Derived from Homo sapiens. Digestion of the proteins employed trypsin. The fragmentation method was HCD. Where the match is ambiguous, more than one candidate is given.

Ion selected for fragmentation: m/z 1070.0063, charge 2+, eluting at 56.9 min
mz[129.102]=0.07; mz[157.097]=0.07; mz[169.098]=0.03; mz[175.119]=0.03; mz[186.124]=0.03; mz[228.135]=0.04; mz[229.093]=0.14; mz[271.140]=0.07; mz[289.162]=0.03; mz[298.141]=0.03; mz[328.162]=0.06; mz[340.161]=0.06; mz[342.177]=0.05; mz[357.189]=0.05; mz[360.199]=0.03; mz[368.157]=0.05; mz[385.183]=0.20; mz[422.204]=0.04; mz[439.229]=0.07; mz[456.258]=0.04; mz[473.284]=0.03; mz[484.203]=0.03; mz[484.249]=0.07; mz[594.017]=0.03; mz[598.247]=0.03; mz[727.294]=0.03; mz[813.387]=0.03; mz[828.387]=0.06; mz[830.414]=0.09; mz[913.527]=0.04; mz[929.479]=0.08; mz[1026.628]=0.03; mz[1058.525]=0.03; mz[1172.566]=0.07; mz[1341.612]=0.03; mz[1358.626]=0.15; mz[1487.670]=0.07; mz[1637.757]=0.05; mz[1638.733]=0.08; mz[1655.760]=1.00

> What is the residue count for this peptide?
Length: 19 residues.

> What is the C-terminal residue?
Arginine, symbol R.

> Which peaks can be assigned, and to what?
1655.760  y15+
385.183  b3+
1358.626  y12+
229.093  internal-NN
830.414  y7+
1638.733  y15-NH3+
929.479  y8+
129.102  a1+
157.097  b1+
271.140  b2+
484.249  b4+
1487.670  y13+
1172.566  y10+
328.162  internal-NNV
828.387  y15++
357.189  a3+
368.157  b3-NH3+
1637.757  y15-H2O+
456.258  y4-NH3+
298.141  internal-PAE
175.119  y1+
473.284  y4+
360.199  y3+
813.387  y7-NH3+
289.162  y2+
169.098  internal-PA
1058.525  y9+
598.247  internal-PAEGEN
1341.612  y12-NH3+
484.203  internal-PAEGE

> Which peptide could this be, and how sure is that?
1) (carb)-INNVPAEGENEVNNELANR [confident, 99%]

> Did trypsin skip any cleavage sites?
There are none.

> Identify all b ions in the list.
b1, b2, b3 and b4.